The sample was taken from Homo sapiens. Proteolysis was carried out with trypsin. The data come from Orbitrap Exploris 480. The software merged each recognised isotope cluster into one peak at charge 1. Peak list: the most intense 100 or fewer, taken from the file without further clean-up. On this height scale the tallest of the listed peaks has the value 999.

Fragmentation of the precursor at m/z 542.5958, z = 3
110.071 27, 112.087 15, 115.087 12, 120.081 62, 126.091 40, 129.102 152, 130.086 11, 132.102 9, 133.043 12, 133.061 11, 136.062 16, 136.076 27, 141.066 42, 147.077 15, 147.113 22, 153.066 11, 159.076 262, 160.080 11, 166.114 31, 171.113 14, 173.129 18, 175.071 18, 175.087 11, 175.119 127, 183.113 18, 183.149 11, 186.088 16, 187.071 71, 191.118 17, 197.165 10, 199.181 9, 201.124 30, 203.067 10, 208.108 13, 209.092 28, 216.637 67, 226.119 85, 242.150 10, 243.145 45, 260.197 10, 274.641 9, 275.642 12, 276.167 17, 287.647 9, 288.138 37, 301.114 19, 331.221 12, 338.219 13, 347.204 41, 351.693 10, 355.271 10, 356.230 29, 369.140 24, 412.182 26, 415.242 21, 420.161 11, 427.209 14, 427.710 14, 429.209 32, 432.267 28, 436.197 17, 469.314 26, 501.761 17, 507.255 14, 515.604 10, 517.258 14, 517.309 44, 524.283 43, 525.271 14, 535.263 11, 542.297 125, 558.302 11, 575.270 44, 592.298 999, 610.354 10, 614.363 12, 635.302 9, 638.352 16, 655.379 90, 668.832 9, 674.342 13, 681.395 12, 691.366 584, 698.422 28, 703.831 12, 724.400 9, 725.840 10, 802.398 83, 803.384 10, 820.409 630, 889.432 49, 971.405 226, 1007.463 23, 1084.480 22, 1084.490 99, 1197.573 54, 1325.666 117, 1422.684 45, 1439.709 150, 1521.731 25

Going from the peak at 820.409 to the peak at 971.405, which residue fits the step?
Subtraction gives 150.996, which matches the residue mass of cysteine (C) with trioxidation (150.994).

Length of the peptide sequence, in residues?
It has 13 residues.

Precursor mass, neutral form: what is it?
In daltons, 1624.766, from (m/z − 1.00728) × 3.

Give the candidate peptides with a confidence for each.
DANKLLC[Trioxidation]EVC[Carbamidomethyl]TRR [90%]

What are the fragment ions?
175.119 y1 | 331.221 y2 | 166.114 y2^2 | 432.267 y3 | 216.637 y3^2 | 592.298 y4 | 691.366 y5 | 820.409 y6 | 971.405 y7 | 1084.490 y8 | 1197.573 y9 | 1325.666 y10 | 1439.709 y11 | 187.071 b2 | 301.114 b3 | 429.209 b4 | 655.379 b6 | 415.242 y3-17 | 575.270 y4-17 | 287.647 y4-18^2 | 288.138 y4-17^2 | 674.342 y5-17 | 802.398 y6-18 | 803.384 y6-17 | 1422.684 y11-17 | 412.182 b4-17 | 524.283 b5-18 | 525.271 b5-17 | 638.352 b6-17 | 159.076 a2 | 186.088 internal AN | 243.145 internal NK | 355.271 internal KLL | 356.230 internal NKL | 469.314 internal NKLL | 517.258 internal VC[Carbamidomethyl]TR | 112.087 R-17 immonium | 133.043 C(cam) immonium | 160.080 a2 iso1

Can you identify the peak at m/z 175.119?
The signal at m/z 175.119 is annotated y1: the last residue (R), charge 1+.